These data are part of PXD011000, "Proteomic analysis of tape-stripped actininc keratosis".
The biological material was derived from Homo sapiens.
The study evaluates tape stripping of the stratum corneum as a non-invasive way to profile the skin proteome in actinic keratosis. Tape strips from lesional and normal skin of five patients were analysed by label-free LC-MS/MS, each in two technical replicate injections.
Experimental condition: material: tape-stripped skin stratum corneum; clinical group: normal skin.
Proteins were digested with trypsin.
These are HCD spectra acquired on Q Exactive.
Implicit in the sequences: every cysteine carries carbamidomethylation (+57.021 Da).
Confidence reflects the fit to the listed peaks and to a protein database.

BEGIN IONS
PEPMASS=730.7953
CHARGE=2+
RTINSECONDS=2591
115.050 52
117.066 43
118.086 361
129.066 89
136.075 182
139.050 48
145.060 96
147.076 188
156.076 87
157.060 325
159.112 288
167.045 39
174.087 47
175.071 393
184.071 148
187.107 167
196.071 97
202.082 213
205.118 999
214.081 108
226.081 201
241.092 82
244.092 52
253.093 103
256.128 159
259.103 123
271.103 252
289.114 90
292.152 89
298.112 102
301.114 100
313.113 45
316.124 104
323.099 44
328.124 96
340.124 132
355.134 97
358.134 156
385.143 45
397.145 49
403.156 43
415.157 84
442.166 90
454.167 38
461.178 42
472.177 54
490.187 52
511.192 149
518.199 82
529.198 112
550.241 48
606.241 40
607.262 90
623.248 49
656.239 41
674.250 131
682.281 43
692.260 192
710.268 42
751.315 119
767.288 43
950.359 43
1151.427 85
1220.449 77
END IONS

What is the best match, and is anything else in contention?
- GGSSSGGGYGSGGGGSSSV (very strong, 99%)

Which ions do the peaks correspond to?
y2	205.118
int SS	175.071
y1	118.086
int SS-H2O	157.060
b4-H2O	271.103
b3	202.082
b9-H2O	692.260
int SS-CO	147.076
imm. Y	136.075
y2-H2O	187.107
b5-H2O	358.134
b3-H2O	184.071
int SGGG	259.103
y10	751.315
b8-H2O	529.198
int GS	145.060
y8	607.262
b4	289.114
y3	292.152
b16-H2O	1151.427
b6-H2O	415.157
b7-H2O	472.177
b7	490.187
b2	115.050
y7	550.241
a3	174.087
b13-H2O	950.359
b10	767.288
a9	682.281
int GS-CO	117.066
b9	710.268

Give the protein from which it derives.
Keratin, type II cytoskeletal 2 epidermal (KRT2, P35908), residues 604 to 622.

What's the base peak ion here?
The signal at m/z 205.118 is annotated y2: the last 2 residues (SV), charge 1+.